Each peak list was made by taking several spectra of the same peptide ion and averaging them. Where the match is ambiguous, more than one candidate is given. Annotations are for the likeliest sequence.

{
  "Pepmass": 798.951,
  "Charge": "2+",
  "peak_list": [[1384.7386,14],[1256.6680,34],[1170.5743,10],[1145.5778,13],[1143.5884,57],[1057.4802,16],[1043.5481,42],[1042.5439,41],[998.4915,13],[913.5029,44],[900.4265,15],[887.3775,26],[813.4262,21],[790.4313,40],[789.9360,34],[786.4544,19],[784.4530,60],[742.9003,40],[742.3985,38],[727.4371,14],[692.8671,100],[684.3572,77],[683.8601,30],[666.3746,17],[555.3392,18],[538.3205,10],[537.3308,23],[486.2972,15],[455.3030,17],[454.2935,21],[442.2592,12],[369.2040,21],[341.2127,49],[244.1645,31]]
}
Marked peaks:
m/z 244.16: y2 +PK
m/z 486.30: y4 +NK
m/z 727.44: y6 +QL
m/z 784.45: y7 +G
m/z 913.50: y8 +E
m/z 1042.54: y9 +E
m/z 1143.59: y10 +T
m/z 1256.67: y11 +L
m/z 1384.74: y12 +Q
m/z 692.87: y12²⁺
m/z 742.40: y13²⁺ +V
m/z 341.21: b3 +IVQ
m/z 454.29: b4 +L
m/z 555.34: b5 +T
m/z 813.43: b7 +EE
m/z 998.49: b9 +GQ
m/z 683.86: y12-H2O²⁺
m/z 684.36: y12-NH3²⁺
m/z 537.33: b5-H2O
m/z 538.32: b5-NH3
m/z 666.37: b6-H2O
m/z 789.94: precursor-H2O²⁺
m/z 790.43: precursor-NH3²⁺
m/z 442.26: int(VQLT)
m/z 742.90: y13²⁺ M+1
m/z 1043.55: y9 M+1
Peptide: IVQLTEEGQLNKPK
Est. probability: 0.99
Modifications: none
Elemental formula: C70H121N19O23
Theoretical neutral mass: 1595.8883 Da
Cleavages seen: 11 of 13
Stretches of unproven order: N11-K12, P13-K14

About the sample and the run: Sample origin: Zea mays. Fragmentation was done with CID.